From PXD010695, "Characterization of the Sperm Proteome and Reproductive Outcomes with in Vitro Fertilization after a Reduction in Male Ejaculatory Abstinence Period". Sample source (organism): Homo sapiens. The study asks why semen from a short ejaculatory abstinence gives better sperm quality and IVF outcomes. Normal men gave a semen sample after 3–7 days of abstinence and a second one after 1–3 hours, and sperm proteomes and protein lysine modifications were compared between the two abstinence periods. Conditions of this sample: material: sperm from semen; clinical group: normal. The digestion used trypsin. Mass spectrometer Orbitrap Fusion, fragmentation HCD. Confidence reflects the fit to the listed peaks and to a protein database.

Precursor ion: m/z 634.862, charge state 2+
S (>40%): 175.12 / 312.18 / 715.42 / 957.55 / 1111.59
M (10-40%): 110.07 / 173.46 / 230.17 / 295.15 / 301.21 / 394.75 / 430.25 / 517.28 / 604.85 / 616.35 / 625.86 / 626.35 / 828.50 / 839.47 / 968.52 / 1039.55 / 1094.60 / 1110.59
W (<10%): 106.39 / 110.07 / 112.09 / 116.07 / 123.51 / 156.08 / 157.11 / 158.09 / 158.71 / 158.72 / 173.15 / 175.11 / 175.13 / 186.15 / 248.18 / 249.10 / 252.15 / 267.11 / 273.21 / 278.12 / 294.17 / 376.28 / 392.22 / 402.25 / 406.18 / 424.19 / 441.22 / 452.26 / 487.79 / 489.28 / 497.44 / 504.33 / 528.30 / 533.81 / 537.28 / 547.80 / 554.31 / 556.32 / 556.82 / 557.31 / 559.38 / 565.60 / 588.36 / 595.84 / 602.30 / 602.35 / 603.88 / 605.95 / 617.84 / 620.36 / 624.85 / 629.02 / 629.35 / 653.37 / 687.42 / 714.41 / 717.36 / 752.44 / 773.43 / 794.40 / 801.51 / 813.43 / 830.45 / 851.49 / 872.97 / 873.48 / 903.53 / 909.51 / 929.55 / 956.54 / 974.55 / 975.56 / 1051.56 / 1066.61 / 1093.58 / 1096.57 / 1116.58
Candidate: [+229.1629]-AESVVLEHR
Certainty: 0.99
Other candidates: none found
Matched intensity: 69%
Cleavages seen: 8 of 8
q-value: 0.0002
Source protein: Chitinase domain-containing protein 1 (CHID1, Q9BWS9)
Taxon: Homo sapiens
Order not shown by the fragments: none
Assigned peaks: y2+ 312.18; b7+ 957.55; y1+ 175.12; b5+ 715.42; b6+ 828.50; precursor-NH3++ 626.35; b4+ 616.35; cleaved tag 230.17; immonium H 110.07; y7+ 839.47; y8+ 968.52; b2+ 430.25; b8+ 1094.60; precursor-H2O++ 625.86; b3+ 517.28; b1+ 301.21; y2-NH3+ 295.15; a7+ 929.55; a1+ 273.21; a4+ 588.36; b8++ 547.80; y5+ 653.37; y2-H2O+ 294.17; y6+ 752.44; y1-NH3+ 158.09; a8+ 1066.61; y3-NH3+ 424.19; a2+ 402.25; a5+ 687.42; y4+ 554.31; y4-NH3+ 537.28; y1-H2O+ 157.11; immonium R-NH3 112.09; int EH-H2O 249.10; a3+ 489.28; int EH 267.11; y3+ 441.22